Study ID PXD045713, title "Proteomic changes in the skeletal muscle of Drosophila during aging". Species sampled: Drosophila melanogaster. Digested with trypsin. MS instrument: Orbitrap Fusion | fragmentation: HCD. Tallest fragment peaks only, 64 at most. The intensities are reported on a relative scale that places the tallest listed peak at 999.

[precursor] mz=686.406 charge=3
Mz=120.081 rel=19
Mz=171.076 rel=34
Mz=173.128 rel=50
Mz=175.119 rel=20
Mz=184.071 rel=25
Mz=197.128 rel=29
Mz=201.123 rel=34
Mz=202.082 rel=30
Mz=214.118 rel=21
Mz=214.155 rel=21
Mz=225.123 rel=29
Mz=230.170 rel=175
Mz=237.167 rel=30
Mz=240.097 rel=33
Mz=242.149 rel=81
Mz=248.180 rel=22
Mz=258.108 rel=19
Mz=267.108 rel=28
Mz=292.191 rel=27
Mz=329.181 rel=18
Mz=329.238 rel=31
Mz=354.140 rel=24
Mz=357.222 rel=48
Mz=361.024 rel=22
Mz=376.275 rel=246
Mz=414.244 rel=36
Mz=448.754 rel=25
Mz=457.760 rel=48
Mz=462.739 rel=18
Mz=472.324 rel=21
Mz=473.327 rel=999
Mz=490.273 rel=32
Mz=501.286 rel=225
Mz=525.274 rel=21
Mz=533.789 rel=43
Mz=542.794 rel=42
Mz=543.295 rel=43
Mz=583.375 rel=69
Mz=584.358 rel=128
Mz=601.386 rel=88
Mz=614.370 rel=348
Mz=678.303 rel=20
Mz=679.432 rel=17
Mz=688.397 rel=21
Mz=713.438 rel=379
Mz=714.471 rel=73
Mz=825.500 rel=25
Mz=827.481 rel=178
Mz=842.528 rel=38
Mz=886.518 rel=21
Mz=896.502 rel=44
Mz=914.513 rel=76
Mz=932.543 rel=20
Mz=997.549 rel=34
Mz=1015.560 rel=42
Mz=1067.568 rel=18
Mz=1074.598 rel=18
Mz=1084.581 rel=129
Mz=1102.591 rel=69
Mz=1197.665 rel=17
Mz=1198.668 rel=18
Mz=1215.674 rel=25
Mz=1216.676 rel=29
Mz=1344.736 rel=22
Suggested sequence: (tmt)-VGDLVNSTSLQLQPK(tmt)
Assignment confidence: confident, 99%
PTMs: a TMT 6/10/11-plex tag on the N-terminus and a TMT 6/10/11-plex tag on K15
Share of listed intensity explained: 83%
Cleavages seen: 13 of 14
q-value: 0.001
Source protein: alpha-glucosidase (Mal-A5, Q5U124)
Position in protein: 574-588
Fragment ions: 173.13 is internal SL-CO | 184.07 is internal NS-H2O | 201.12 is internal SL | 202.08 is internal NS | 214.12 is internal VN | 214.16 is internal LQ-CO | 230.17 is intact tag | 237.17 is y2^2 | 242.15 is internal LQ | 329.18 is internal SLQ | 329.24 is b1 | 376.28 is y1 | 473.33 is y2 | 501.29 is b3 | 583.38 is y3-H2O | 584.36 is y3-NH3 | 601.39 is y3 | 614.37 is b4 | 713.44 is b5 | 714.47 is y4 | 825.50 is y5-NH3 | 827.48 is b6 | 842.53 is y5 | 886.52 is a7 | 896.50 is b7-H2O | 914.51 is b7 | 997.55 is b8-H2O | 1015.56 is b8 | 1074.60 is a9 | 1084.58 is b9-H2O | 1102.59 is b9 | 1197.67 is b10-H2O | 1198.67 is b10-H2O M+1 | 1215.67 is b10 | 1216.68 is b10 M+1